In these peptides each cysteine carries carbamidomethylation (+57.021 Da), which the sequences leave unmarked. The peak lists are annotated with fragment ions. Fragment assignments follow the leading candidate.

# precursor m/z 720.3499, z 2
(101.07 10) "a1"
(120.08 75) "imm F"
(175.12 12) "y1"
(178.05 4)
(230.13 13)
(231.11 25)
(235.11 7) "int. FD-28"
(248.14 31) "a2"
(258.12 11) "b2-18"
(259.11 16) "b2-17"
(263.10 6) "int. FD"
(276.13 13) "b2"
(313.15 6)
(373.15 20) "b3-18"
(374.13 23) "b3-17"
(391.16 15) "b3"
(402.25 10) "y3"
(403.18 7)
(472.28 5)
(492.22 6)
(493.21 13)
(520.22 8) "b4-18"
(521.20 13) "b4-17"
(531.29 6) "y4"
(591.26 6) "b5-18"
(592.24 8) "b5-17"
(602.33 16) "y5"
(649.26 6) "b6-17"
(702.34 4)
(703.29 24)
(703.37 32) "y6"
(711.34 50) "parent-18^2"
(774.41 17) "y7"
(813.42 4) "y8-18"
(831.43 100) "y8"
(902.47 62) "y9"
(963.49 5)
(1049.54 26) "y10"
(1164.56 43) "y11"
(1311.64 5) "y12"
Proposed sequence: QFDFAGATAENLR - very strong, 99%
PTMs: none
Monoisotopic mass: 1438.6841 Da
Precursor mass error: +0.8 ppm
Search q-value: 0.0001
Species: Synechocystis sp.

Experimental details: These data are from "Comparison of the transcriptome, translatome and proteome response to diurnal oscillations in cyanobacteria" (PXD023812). Species sampled: Synechocystis sp. PCC 6803 substr. GT-I. The sample: strain: PCC 6803 substrain GT-I; material: cells; medium: BG-11; setting: turbidostat photobioreactor, artificial day-night light regime, 7% CO2. The digestion used trypsin. Fragmentation was carried out by HCD, with Q Exactive HF as the instrument.